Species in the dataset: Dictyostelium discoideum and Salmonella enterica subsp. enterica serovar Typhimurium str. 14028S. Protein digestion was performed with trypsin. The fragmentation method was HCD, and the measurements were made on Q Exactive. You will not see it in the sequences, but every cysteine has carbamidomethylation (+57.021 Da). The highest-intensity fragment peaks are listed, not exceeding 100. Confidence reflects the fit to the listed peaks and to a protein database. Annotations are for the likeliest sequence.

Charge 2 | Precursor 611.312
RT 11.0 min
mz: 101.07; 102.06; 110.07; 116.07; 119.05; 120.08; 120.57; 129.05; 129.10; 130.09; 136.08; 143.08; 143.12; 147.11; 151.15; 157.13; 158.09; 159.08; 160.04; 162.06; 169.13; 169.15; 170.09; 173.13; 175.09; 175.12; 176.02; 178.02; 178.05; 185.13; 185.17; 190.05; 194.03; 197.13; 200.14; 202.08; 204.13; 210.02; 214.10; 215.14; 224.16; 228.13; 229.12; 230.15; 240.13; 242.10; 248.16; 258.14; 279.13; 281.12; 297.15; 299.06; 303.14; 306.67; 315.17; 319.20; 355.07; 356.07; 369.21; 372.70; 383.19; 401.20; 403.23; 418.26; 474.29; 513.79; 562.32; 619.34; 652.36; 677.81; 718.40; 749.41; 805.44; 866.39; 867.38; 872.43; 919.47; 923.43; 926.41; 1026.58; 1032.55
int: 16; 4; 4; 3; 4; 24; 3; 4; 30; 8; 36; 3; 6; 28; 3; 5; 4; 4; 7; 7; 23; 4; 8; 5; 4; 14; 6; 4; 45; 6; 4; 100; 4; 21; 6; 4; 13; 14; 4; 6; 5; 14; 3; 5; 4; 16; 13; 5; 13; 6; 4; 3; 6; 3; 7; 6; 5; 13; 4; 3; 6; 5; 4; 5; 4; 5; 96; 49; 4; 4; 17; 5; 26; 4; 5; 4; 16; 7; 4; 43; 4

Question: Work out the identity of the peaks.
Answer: y1 (147.11), y2 (248.16), y3 (319.20), y4 (418.26), y6 (562.32), y7 (619.34), y8 (718.40), y9 (805.44), y10 (919.47), y11 (1032.55), b1 (190.05), b2 (303.14), y1-H2O (129.10), y1-NH3 (130.09), y2-H2O (230.15), a1 (162.06), int(LN-CO) (200.14), int(NS) (202.08), int(LN) (228.13), int(SVA-H2O) (240.13), int(SVA) (258.14), int(LNS-H2O) (297.15), int(LNS) (315.17)

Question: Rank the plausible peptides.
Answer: [Acetyl]-M[Oxidation]LNSVGGSVATK
Probability correct: 0.99